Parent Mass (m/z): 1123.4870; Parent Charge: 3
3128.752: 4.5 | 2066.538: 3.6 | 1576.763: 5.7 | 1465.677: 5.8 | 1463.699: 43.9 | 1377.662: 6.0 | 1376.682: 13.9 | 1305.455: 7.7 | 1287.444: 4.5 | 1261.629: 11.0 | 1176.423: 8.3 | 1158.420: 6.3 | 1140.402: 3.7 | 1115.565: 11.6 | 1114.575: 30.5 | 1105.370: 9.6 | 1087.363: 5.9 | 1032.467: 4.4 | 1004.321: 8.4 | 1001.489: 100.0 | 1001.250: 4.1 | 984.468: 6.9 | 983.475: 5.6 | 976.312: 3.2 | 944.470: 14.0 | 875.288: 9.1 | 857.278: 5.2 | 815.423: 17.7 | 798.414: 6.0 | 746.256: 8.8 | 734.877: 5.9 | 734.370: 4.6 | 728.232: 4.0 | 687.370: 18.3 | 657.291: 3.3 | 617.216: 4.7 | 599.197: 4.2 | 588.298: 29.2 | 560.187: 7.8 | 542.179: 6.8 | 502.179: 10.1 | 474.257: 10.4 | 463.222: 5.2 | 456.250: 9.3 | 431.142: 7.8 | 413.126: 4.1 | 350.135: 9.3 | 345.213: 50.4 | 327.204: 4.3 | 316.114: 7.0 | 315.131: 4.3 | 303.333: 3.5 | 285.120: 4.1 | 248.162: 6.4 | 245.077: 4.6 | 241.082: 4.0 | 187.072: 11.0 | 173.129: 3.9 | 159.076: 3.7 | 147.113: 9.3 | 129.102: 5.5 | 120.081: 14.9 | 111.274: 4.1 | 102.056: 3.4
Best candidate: GEEDADEEETAEGQTNSISDFLGEQVNEPTK
Est. probability: 0.99
Matched intensity: 86%
Bond coverage: 25 of 30
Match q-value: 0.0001
Measured neutral mass: 3367.439 Da
Annotated peaks:
| m/z | ion |
|---|---|
| 147.11 | y1 |
| 248.16 | y2 |
| 345.21 | y3 |
| 474.26 | y4 |
| 588.30 | y5 |
| 687.37 | y6 |
| 815.42 | y7 |
| 944.47 | y8 |
| 1001.49 | y9 |
| 1114.58 | y10 |
| 1261.63 | y11 |
| 1376.68 | y12 |
| 1463.70 | y13 |
| 1576.76 | y14 |
| 187.07 | b2 |
| 316.11 | b3 |
| 431.14 | b4 |
| 502.18 | b5 |
| 617.22 | b6 |
| 746.26 | b7 |
| 875.29 | b8 |
| 1004.32 | b9 |
| 1105.37 | b10 |
| 1176.42 | b11 |
| 1305.46 | b12 |
| 129.10 | y1-H2O |
| 327.20 | y3-H2O |
| 456.25 | y4-H2O |
| 798.41 | y7-NH3 |
| 983.48 | y9-H2O |
| 984.47 | y9-NH3 |
| 413.13 | b4-H2O |
| 599.20 | b6-H2O |
| 728.23 | b7-H2O |
| 857.28 | b8-H2O |
| 1087.36 | b10-H2O |
| 1158.42 | b11-H2O |
| 1287.44 | b12-H2O |
| 159.08 | a2 |
| 245.08 | internal ED |
| 315.13 | internal EGQ |
| 350.14 | internal SDF |
| 463.22 | internal ISDF |
| 102.06 | imm. E |
| 120.08 | imm. F |

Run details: Digestion was done with trypsin. For these spectra the fragmentation method was HCD.